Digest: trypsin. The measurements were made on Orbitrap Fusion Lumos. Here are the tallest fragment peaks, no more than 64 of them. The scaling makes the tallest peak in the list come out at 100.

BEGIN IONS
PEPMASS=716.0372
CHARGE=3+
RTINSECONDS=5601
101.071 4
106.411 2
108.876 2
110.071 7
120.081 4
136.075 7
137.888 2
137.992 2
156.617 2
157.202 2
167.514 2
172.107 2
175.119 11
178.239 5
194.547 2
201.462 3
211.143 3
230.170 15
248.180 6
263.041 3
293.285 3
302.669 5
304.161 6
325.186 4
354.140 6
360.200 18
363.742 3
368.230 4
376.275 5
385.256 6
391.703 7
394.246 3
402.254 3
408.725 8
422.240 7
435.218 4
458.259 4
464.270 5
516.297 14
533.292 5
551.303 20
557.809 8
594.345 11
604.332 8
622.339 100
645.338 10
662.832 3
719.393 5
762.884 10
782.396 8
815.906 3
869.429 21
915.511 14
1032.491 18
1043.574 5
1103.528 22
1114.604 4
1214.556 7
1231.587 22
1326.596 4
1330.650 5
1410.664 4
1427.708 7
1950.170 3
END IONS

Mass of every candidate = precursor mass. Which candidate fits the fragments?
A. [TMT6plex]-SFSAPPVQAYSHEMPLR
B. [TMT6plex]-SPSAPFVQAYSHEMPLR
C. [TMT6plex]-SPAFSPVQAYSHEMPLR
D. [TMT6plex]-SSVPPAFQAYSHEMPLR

Result: A, [TMT6plex]-SFSAPPVQAYSHEMPLR. Counting the matched b and y ions gives 22 for A, 16 for B, 18 for C and 15 for D.

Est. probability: 99%
What each peak is: 101.071 = imm(Q), 110.071 = imm(H), 120.081 = imm(F), 136.075 = imm(Y), 175.119 = y1, 211.143 = int. PL, 230.170 = intact tag, 325.186 = int. PVQ, 354.140 = int. SHE, 368.230 = y3-NH3, 385.256 = y3, 391.703 = y6++, 422.240 = int. PPVQ, 435.218 = y7++, 464.270 = b2, 516.297 = y4, 533.292 = b3-H2O, 551.303 = b3, 594.345 = a4, 604.332 = b4-H2O, 622.339 = b4, 645.338 = y5, 719.393 = b5, 762.884 = y13++, 782.396 = y6, 815.906 = b13++, 869.429 = y7, 915.511 = b7, 1032.491 = y8, 1043.574 = b8, 1103.528 = y9, 1114.604 = b9, 1214.556 = y10-NH3, 1231.587 = y10, 1330.650 = y11, 1427.708 = y12